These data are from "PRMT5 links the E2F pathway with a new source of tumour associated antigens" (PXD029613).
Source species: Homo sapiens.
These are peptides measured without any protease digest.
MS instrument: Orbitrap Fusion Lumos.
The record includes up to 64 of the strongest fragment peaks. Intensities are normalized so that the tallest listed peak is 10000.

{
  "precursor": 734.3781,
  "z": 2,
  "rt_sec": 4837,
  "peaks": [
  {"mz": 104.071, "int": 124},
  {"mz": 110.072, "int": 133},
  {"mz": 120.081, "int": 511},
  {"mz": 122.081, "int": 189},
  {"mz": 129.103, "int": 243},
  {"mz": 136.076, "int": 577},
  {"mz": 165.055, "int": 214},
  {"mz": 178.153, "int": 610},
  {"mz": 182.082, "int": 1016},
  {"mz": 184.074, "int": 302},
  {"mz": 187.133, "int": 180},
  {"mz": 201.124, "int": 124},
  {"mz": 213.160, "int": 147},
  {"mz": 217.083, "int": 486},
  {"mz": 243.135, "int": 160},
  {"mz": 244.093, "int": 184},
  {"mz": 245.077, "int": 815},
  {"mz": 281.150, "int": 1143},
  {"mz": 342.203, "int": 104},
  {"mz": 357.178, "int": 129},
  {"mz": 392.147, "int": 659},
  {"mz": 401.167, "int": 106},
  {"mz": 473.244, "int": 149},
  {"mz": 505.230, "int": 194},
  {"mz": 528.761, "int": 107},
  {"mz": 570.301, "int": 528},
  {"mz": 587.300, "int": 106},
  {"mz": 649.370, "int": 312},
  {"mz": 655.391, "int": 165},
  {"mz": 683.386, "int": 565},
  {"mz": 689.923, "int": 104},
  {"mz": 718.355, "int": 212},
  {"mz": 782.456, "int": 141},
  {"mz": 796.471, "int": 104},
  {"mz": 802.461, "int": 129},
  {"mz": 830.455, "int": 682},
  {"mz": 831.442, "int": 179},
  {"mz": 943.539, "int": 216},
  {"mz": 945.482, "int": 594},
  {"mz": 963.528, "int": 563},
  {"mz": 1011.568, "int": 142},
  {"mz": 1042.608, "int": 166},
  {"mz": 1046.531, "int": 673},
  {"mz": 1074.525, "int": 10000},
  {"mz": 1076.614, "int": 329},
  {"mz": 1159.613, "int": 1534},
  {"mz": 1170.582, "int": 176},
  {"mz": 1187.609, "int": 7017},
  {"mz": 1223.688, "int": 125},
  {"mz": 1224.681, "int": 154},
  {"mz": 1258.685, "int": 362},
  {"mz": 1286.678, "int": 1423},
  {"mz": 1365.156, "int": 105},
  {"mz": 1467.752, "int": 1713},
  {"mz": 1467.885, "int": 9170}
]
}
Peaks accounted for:
mz,ion
182.082,y1
281.150,y2
963.528,y8
1076.614,y9
1223.688,y10
245.077,b2
392.147,b3
505.230,b4
718.355,b6
831.442,b7
945.482,b8
473.244,b8²⁺
1074.525,b9
1187.609,b10
1286.678,b11
528.761,b9-H2O²⁺
1170.582,b10-NH3
217.083,a2
1046.531,a9
1159.613,a10
1258.685,a11
1467.752,parent
213.160,internal-IV
243.135,internal-EI
244.093,internal-NE
342.203,internal-EIV
357.178,internal-INE
120.081,imm(F)
136.076,imm(Y)
Match: DEFLGRINEIVY
Est. probability: 99%
Calculated mass: 1466.7405 Da | Error: +0.8 ppm | Bonds covered: 9 of 11 | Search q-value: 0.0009 | Taxon: Homo sapiens | Observed mass: 1466.742 Da | Order not shown by the fragments: D1-E2, G5-R6